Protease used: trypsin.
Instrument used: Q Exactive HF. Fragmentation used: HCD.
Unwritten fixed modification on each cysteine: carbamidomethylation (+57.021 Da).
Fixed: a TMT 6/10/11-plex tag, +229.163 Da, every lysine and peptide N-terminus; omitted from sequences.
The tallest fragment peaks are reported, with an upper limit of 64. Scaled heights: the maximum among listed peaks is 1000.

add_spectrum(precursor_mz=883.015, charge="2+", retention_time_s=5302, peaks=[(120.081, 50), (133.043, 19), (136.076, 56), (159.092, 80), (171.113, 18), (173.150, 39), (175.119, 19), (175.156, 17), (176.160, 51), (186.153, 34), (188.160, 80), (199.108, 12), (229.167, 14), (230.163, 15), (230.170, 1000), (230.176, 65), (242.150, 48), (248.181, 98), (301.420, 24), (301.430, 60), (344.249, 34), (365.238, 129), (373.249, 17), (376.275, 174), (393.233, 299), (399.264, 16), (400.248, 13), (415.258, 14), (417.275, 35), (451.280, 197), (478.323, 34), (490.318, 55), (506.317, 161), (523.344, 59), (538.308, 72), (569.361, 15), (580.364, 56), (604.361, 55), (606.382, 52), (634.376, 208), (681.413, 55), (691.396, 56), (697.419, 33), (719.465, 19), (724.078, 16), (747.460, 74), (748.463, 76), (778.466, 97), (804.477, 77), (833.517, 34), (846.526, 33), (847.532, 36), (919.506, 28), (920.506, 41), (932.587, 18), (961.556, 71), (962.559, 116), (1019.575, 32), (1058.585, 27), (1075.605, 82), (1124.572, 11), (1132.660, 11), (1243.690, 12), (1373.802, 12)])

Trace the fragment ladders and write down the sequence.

Charge 2+ and m/z 883.015 put the neutral mass of the precursor at 1764.015 Da.

y ladder, read from the C-terminal end, beginning with water plus a proton (19.018):
y1 376.275: +357.257 = K(+229.16)
y2 490.318: +114.043 = N
y3 604.361: +114.043 = N
y4 691.396: +87.035 = S
y5 804.477: +113.081 = L/I
y6 919.506: +115.029 = D
What remains between the final y ion and the whole peptide (MH+)? 845.52 = a gap, left open

With a proton (1.007) as the starting point, the b ladder from the N-terminus reads:
b1 393.233: +392.226 = Y with the terminal +229.16
b2 506.317: +113.084 = L/I
b3 634.376: +128.059 = Q
b4 747.460: +113.084 = L/I
b5 846.526: +99.066 = V
b6 961.556: +115.030 = D

The assignment is YLQLVDLSNNK, and calculation gives its mass as 1764.019 Da. The ladders do not distinguish L from I.

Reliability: secure
Peak annotations: {"y1 +K": 376.275, "y2 +N": 490.318, "y3 +N": 604.361, "y4 +S": 691.396, "y5 +L": 804.477, "y6 +D": 919.506, "b1 +Y": 393.233, "b2 +L": 506.317, "b3 +Q": 634.376, "b4 +L": 747.460, "b5 +V": 846.526, "b6 +D": 961.556, "a1": 365.238, "a2": 478.323, "a3": 606.382, "a4": 719.465, "imm(Y)": 136.076, "tag ion": 230.170}